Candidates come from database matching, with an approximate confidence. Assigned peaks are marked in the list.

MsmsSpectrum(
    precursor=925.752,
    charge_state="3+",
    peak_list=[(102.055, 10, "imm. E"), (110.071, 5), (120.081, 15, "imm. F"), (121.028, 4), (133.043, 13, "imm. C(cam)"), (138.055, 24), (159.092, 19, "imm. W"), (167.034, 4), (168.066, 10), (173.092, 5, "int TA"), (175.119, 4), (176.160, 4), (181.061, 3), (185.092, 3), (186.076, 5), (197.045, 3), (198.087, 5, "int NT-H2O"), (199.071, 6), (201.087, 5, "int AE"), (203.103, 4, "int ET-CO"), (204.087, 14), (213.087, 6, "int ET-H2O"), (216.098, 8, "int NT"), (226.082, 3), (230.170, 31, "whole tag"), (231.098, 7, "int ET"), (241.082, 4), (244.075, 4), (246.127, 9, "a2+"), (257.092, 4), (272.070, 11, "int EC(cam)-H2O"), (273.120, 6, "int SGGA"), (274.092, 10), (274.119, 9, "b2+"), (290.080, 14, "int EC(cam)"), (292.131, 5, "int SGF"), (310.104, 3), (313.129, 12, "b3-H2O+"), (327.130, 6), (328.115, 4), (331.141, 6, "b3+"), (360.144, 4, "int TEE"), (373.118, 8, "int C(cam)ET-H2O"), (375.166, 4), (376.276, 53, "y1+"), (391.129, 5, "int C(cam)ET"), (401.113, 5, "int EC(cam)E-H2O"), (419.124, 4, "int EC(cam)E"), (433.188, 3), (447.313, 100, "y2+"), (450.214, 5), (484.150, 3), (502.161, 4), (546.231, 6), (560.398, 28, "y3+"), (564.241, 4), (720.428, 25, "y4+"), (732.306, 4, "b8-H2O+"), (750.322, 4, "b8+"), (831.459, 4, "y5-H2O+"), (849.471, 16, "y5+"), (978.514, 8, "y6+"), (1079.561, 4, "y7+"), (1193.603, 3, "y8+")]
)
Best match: WSGFSGGAIEC(cam)ETAENTEEC(cam)IAK(tmt)
ID confidence: 99%
Not ruled out: none
Molecular formula: C114[13C]4H180N29[15N]O43S2; Cleavages seen: 11 of 22; Source protein: Serotransferrin (TF, Q29443); Location: 380-402; Neutral mass: 2774.234 Da; Order not fixed by the main ion series: W1-S2, F4-A8, I9-E15

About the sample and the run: The specimen is from Homo sapiens. The sample: strain: SPC2 induced pluripotent stem cell line; material: iPSC-derived alveolar epithelial type 2 cells; time: day 113 of differentiation; medium: CK+DCI medium, 3D Matrigel alveolospheres. Proteolytic enzyme: trypsin. Instrument | Q Exactive HF-X. The peak lists were processed by MaxQuant, which moves fragments of known charge to their 1+ m/z.